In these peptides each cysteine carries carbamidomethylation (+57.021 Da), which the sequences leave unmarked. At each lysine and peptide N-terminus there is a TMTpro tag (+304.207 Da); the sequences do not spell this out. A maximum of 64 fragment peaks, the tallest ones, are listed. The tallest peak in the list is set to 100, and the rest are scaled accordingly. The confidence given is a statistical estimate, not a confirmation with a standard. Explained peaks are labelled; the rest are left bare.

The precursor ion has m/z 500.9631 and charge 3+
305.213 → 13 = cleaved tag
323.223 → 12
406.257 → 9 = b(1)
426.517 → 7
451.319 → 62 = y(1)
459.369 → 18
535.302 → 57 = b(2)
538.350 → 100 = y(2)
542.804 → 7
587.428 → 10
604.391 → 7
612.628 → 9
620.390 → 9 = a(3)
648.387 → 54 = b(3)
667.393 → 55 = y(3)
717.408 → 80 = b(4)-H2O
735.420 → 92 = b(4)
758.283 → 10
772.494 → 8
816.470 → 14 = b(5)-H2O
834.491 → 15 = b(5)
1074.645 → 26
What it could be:
1. TEISVESK (0.99)
Modified residues: only the fixed ones

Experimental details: Sample source (organism): Homo sapiens. Sample details: run type: fraction series; extract: whole proteome (no phospho-enrichment); tmt channels: vehicle (DMSO) or ALK inhibitor (AL1), monoculture or coculture with fibroblasts, 4 replicates each; fraction: 11. The proteins had been digested by trypsin. The instrument was Q Exactive.